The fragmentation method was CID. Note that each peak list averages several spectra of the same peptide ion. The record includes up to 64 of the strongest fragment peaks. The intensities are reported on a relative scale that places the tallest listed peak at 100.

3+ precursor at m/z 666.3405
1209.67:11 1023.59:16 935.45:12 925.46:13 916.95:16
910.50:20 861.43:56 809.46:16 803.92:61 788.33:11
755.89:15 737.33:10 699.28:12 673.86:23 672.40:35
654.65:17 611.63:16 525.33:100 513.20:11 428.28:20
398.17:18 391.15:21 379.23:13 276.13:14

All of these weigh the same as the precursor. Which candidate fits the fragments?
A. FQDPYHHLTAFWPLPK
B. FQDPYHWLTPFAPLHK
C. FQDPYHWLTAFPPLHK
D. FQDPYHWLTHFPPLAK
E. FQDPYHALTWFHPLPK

FQDPYHWLTHFPPLAK, choice D.

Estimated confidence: 0.99
Fragment annotation:
y4 428.28
y5 525.33
y6 672.40
y7 809.46
y8 910.50
y9 1023.59
y10 1209.67
y11++ 673.86
y13++ 803.92
y14++ 861.43
y15++ 925.46
b2 276.13
b3 391.15
b6 788.33
internal-PPLA 379.23
internal-PYH 398.17
internal-DPYH 513.20